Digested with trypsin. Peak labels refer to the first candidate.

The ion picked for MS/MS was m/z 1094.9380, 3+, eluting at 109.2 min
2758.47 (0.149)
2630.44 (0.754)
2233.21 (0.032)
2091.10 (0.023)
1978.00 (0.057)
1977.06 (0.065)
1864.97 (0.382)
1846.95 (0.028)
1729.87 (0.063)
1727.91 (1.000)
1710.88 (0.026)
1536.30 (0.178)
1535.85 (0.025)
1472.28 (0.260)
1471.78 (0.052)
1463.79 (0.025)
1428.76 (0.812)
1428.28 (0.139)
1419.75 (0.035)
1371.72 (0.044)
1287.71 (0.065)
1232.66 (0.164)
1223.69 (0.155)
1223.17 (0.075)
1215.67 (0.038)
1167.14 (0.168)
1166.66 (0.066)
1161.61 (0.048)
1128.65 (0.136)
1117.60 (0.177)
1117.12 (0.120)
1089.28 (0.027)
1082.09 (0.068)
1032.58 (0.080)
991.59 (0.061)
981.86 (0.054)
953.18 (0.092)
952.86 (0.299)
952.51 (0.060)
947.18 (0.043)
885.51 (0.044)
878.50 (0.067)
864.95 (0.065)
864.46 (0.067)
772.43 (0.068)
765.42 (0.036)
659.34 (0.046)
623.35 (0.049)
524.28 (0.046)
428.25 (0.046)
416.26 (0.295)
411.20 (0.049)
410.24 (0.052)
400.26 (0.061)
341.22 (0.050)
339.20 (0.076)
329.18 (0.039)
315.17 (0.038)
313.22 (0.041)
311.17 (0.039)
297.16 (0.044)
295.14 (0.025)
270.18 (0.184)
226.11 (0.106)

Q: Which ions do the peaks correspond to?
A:
416.26: y4
659.34: y6 +QD
772.43: y7 +L
885.51: y8 +L
1032.58: y9 +F
1161.61: y10 +E
1232.66: y11 +A
1727.91: y16
864.46: y16^2+
1864.97: y17 +H
2091.10: y19 +IL
2233.21: y21 +AA
1117.12: y21^2+
1166.66: y22^2+ +V
1223.17: y23^2+ +L
2630.44: y25 +GQ
2758.47: y26 +Q
1428.28: y27^2+ +P
1471.78: y28^2+ +S
1535.85: y30^2+ +GA
270.18: b3 +IVG
341.22: b4 +A
428.25: b5 +S
1710.88: y16-NH3
1846.95: y17-H2O
1419.75: y27-NH3^2+
410.24: b5-H2O
1117.60: b23-NH3^2+
313.22: a4
400.26: a5
1089.28: parent-NH3^3+
315.17: internal-VGAS
411.20: internal-PQGQ
524.28: internal-PQGQL
623.35: internal-PQGQLV

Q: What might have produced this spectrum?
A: IVGASPQGQLVAAILHPNGNIAEFLLQDGLAR (very high, 99%)

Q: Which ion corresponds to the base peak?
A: At m/z 1727.91 the ion is y16, which denotes the last 16 residues (PNGNIAEFLLQDGLAR), charge 1+.

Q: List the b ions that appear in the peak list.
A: b3, b4 and b5.

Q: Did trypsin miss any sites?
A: No missed sites.

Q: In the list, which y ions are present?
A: y4, y6, y7, y8, y9, y10, y11, y16, y17, y19, y21, y22, y23, y25, y26, y27, y28 and y30.